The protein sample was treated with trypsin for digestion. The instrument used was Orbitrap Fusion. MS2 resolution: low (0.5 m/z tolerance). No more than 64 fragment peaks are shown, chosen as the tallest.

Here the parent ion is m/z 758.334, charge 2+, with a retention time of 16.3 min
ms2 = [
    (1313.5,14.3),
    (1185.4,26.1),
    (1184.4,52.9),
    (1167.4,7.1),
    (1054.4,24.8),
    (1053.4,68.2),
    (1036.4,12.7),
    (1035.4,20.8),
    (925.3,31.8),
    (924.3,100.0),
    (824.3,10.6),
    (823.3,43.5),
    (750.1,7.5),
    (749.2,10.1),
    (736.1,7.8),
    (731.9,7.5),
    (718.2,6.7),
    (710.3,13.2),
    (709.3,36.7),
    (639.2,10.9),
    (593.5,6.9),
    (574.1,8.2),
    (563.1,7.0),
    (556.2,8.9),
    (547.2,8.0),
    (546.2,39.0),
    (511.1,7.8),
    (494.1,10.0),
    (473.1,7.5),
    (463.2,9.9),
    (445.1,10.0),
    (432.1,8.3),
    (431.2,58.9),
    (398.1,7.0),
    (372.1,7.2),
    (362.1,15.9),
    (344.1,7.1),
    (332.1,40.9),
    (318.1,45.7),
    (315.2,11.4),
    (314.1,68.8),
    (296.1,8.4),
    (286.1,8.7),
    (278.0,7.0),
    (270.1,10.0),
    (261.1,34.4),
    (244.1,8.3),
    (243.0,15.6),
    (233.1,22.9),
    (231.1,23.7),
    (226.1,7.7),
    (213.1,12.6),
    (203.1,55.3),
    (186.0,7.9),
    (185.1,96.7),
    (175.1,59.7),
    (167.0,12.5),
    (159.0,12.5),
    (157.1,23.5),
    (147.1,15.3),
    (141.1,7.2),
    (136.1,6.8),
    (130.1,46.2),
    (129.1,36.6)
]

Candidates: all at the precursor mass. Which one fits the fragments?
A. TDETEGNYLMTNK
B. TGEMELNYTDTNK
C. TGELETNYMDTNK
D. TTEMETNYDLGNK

TTEMETNYDLGNK (D). Ion types: b and y; matched: 3 for A, 4 for B, 5 for C and 14 for D.

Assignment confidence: very high, 99%
Assignments: y1-H2O 129.1 | y1-NH3 130.1 | imm(Y) 136.1 | y1 147.1 | a2 175.1 | b2-H2O 185.1 | b2 203.1 | y2-H2O 243.0 | y2 261.1 | b3-H2O 314.1 | y3 318.1 | b3 332.1 | y4 431.2 | y4 13C 432.1 | b4-H2O 445.1 | b4 463.2 | y5 546.2 | y5 13C 547.2 | b5-H2O 574.1 | y6 709.3 | y6 13C 710.3 | prec-H2O^2 749.2 | y7 823.3 | y7 13C 824.3 | y8 924.3 | y8 13C 925.3 | y9-H2O 1035.4 | y9-H2O 13C 1036.4 | y9 1053.4 | y9 13C 1054.4 | y10-NH3 1167.4 | y10 1184.4 | y10 13C 1185.4 | y11 1313.5